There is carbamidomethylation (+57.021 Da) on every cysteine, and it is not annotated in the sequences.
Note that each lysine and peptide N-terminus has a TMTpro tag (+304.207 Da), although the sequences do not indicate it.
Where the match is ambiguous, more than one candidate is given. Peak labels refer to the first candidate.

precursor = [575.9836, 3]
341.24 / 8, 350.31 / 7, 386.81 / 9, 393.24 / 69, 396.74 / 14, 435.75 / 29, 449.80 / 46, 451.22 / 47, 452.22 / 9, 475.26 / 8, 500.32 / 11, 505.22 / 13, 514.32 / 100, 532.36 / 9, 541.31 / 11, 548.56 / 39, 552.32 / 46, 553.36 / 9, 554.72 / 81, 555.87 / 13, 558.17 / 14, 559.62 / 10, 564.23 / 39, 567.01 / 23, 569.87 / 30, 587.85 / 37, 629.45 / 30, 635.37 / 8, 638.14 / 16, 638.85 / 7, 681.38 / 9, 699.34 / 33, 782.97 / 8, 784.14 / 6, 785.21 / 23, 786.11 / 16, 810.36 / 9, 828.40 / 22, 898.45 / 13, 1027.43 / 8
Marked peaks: 451.22 [y_1]; 552.32 [y_2]; 699.34 [y_3]; 350.31 [y_3^2]; 828.40 [y_4]; 541.31 [b_2]; 393.24 [b_4^2]; 898.45 [b_5]; 449.80 [b_5^2]; 1027.43 [b_6]; 514.32 [b_6^2]; 587.85 [b_7^2]; 638.14 [b_8^2]; 681.38 [y_3-18]; 810.36 [y_4-18]; 505.22 [b_6-18^2]; 629.45 [b_8-18^2]; 452.22 [y_1 M+1]; 553.36 [y_2 M+1]
Proposed peptide: VHEDIEM[Oxidation]TK
Assignment confidence: confident
Other possibilities: nothing close
Formula: C62[13C]14H126N14[15N]4O24S
Monoisotopic mass: 1724.9264 Da
Explained intensity: 57%
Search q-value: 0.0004
Protein: Excitatory amino acid transporter 2 (SLC1A2, P43004)
Species: Homo sapiens
Measured neutral mass: 1724.929 Da
Residues whose order the peaks leave open: V1-H2, E3-D4

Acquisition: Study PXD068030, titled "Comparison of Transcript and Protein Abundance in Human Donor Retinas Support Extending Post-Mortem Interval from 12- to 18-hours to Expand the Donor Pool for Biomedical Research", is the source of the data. The biological source of the sample is Homo sapiens. Conditions of this sample: material: retina (macular punch inferior to fovea); mixed in multiplex: post-mortem interval 12 h and 18 h, 7 donors; fraction: high pH fraction 20% acetonitrile. The protease used was trypsin. Acquired on Orbitrap Eclipse with CID. Fragment m/z values are accurate only to about 0.5.